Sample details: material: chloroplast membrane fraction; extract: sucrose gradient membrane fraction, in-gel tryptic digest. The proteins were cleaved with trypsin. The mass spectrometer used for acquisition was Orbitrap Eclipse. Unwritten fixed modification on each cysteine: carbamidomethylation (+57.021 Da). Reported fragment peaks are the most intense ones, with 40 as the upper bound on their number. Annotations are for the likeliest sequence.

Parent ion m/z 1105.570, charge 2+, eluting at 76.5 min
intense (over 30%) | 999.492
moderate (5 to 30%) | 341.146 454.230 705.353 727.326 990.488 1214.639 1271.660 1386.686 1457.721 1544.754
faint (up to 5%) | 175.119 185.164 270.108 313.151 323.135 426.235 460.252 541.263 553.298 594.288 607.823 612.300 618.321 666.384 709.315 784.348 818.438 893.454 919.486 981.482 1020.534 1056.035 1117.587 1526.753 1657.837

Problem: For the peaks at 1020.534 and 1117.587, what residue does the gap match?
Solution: Here the gap is 97.053, a match for proline (P) with its residue mass of 97.053.

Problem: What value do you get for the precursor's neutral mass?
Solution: Applying (m/z − 1.00728) × 2 yields 2209.125 Da.

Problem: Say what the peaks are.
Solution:
175.119	y1
185.164	a2
270.108	internal-PN(+0.98)G
341.146	internal-PN(+0.98)GA
454.230	internal-PN(+0.98)GAI
460.252	y4
541.263	internal-PN(+0.98)GAIS
553.298	b6
607.823	y12++
618.321	y6
666.384	b7
705.353	y7
818.438	y8
893.454	y19++
919.486	y9
990.488	y21-H2O++
999.492	y21++
1020.534	y10
1056.035	y22++
1117.587	y11
1214.639	y12
1271.660	y13
1386.686	y14
1457.721	y15
1526.753	y16-H2O
1544.754	y16
1657.837	y17

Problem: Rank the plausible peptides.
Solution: VLPN(+0.98)GAISADGPPTTLSGTGIDR (0.95)